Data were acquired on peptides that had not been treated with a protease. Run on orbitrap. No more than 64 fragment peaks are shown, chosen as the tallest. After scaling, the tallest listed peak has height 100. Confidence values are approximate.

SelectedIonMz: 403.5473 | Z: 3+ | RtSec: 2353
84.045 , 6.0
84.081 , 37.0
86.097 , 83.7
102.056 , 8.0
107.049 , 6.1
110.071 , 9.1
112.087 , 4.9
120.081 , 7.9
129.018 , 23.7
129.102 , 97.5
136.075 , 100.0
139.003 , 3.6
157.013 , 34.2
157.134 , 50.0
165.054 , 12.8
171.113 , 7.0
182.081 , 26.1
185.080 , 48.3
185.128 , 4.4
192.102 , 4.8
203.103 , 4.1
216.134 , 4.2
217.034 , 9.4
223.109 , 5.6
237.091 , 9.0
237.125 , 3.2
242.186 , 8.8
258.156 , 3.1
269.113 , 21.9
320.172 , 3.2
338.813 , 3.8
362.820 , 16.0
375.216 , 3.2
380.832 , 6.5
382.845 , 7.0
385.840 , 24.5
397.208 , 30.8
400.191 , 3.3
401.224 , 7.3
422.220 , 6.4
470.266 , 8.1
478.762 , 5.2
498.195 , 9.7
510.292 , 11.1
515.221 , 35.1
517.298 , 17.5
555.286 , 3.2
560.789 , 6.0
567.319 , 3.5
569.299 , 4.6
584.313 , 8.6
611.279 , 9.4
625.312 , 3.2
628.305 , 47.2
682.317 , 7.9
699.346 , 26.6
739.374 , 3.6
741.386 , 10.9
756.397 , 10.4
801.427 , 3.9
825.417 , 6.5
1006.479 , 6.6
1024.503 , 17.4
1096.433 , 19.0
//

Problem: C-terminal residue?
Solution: That is tyrosine (Y).

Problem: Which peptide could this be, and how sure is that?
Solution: AIRENDIKSY
Estimated confidence: almost certain

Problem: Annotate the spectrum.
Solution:
84.045 → imm(E-H2O)
84.081 → imm(K-NH3)
86.097 → imm(L/I)
102.056 → imm(E)
112.087 → imm(R-NH3)
136.075 → imm(Y)
157.134 → a2
182.081 → y1
185.128 → b2
216.134 → internal KS
242.186 → internal IK
269.113 → y2
397.208 → y3
400.191 → internal REN
470.266 → b4
510.292 → y4
515.221 → internal REND
560.789 → y9-NH3++
569.299 → y9++
584.313 → b5
625.312 → y5
682.317 → b6-NH3
699.346 → b6
1024.503 → y8

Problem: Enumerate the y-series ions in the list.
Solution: y1, y2, y3, y4, y5, y8 and y9.

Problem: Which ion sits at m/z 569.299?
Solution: The peak at m/z 569.299 is assigned to y9++, which represents the last 9 residues (IRENDIKSY), charge 2+.

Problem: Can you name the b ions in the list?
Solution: b2, b4, b5 and b6.

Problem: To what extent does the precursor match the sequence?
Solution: Expected m/z 403.5472; deviation +0.3 ppm.